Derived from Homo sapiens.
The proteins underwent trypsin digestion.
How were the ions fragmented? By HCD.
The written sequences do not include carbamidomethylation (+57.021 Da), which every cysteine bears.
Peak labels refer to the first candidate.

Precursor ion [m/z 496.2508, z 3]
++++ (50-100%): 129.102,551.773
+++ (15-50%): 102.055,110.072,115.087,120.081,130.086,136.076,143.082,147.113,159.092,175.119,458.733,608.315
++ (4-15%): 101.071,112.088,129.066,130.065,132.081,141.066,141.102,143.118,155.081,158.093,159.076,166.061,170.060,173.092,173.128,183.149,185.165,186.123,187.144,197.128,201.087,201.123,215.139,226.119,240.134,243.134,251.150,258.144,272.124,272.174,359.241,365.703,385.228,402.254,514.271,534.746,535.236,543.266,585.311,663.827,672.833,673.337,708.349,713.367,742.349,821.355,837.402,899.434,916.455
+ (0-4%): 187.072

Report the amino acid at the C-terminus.
R, arginine.

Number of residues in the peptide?
The peptide is 13 residues long.

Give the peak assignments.
y1 +R 175.119, y3 +AR 402.254, y6^2 +QAE 365.703, y8 +GE 916.455, y8^2 458.733, y9^2 +W 551.773, y10^2 +L 608.315, y11^2 +E 672.833, y12^2 +A 708.349, b2 +AA 143.082, b3 +E 272.124, y1-17 158.093, y3-17 385.228, y4-17 514.271, y5-17 585.311, y6-17 713.367, y8-17 899.434, y9-17^2 543.266, y11-18^2 663.827, a2 115.087, internal-GE-28 159.076, internal-AE-28 173.092, internal-GE 187.072, internal-AE 201.087, internal-EL-28 215.139, internal-EL 243.134, Imm-Q 101.071, Imm-E 102.055, Imm-R-17 112.088, Imm-W 159.092, y11^2+i 673.337

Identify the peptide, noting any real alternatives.
AAELWGEQAEARR [99%]